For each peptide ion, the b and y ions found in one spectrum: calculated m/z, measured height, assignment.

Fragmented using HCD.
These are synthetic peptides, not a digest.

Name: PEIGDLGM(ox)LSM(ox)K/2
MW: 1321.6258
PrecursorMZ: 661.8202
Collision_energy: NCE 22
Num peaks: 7
227.103 100 b(2)
340.187 33 b(3)
512.235 33 b(5)
698.321 33 y(6)
811.405 33 y(7)
983.454 67 y(9)
1096.538 67 y(10)

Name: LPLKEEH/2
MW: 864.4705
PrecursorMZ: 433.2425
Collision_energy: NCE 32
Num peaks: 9
156.077 29 y(1)
211.144 18 b(2)
285.119 9 y(2)
328.174 4 y(5)^2+
376.701 100 y(6)^2+
414.162 13 y(3)
542.257 37 y(4)
655.341 34 y(5)
752.394 28 y(6)

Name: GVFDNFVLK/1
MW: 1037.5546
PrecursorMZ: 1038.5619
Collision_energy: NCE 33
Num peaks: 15
147.113 18 y(1)
157.097 9 b(2)
260.197 39 y(2)
304.166 18 b(3)
359.265 48 y(3)
419.193 22 b(4)
506.334 48 y(4)
533.235 47 b(5)
620.377 52 y(5)
680.304 100 b(6)
735.404 19 y(6)
779.372 27 b(7)
882.472 23 y(7)
892.456 8 b(8)
981.540 1 y(8)

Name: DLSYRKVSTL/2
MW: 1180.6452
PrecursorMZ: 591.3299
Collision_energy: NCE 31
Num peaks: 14
229.118 44 b(2)
233.150 44 y(2)
316.150 11 b(3)
320.182 11 y(3)
431.743 22 b(7)^2+
475.259 11 b(8)^2+
477.274 67 y(8)^2+
525.783 22 b(9)^2+
533.816 100 y(9)^2+
763.410 22 b(6)
862.478 33 b(7)
866.509 11 y(7)
949.510 11 b(8)
953.541 44 y(8)

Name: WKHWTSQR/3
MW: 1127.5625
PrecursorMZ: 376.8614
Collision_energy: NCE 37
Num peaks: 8
158.094 20 b(2)^2+
175.119 100 y(1)
303.178 11 y(2)
390.210 37 y(3)
407.701 12 y(6)^2+
491.257 50 y(4)
677.337 53 y(5)
814.395 10 y(6)

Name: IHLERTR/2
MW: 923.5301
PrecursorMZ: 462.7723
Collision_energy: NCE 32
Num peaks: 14
175.119 23 y(1)
251.150 57 b(2)
276.167 7 y(2)
337.701 5 y(5)^2+
364.234 11 b(3)
375.716 1 b(6)^2+
406.230 100 y(6)^2+
432.268 12 y(3)
493.277 6 b(4)
561.310 12 y(4)
649.378 4 b(5)
674.394 39 y(5)
750.426 4 b(6)
811.453 3 y(6)

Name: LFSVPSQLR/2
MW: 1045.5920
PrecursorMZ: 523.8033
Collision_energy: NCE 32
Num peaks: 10
175.119 9 y(1)
261.160 21 b(2)
288.203 3 y(2)
300.677 9 y(5)^2+
348.192 14 b(3)
503.294 3 y(4)
600.346 100 y(5)
699.415 7 y(6)
786.447 67 y(7)
933.515 7 y(8)

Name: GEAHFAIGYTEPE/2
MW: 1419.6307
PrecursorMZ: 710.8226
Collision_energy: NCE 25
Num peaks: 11
148.060 2 y(1)
245.113 100 y(2)
374.156 2 y(3)
395.167 1 b(4)
542.236 3 b(5)
613.273 4 b(6)
726.357 9 b(7)
783.378 3 b(8)
946.442 6 b(9)
1047.489 3 b(10)
1176.532 26 b(11)

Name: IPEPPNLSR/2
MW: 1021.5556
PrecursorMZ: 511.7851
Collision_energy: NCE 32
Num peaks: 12
175.119 2 y(1)
211.144 8 b(2)
262.151 2 y(2)
293.669 5 y(5)^2+
340.187 7 b(3)
342.195 100 y(6)^2+
455.243 30 y(8)^2+
489.278 2 y(4)
586.331 12 y(5)
683.383 71 y(6)
812.426 14 y(7)
909.479 10 y(8)

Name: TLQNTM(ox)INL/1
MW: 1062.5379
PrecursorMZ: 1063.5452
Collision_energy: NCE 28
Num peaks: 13
215.139 11 b(2)
246.145 11 y(2)
343.198 27 b(3)
359.229 17 y(3)
457.241 41 b(4)
506.264 41 y(4)
558.288 91 b(5)
607.312 36 y(5)
705.324 100 b(6)
721.355 19 y(6)
818.408 76 b(7)
849.413 29 y(7)
932.451 28 b(8)

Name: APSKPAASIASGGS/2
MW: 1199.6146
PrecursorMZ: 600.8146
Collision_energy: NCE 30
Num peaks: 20
106.050 16 y(1)
163.071 39 y(2)
169.097 24 b(2)
220.093 19 y(3)
256.129 10 b(3)
307.125 69 y(4)
378.162 25 y(5)
384.224 26 b(4)
412.237 29 b(9)^2+
447.756 21 b(10)^2+
491.272 14 b(11)^2+
548.293 14 b(13)^2+
552.314 13 b(6)
623.351 26 b(7)
710.383 41 b(8)
817.405 19 y(10)
823.467 77 b(9)
894.504 100 b(10)
981.536 38 b(11)
1032.532 14 y(12)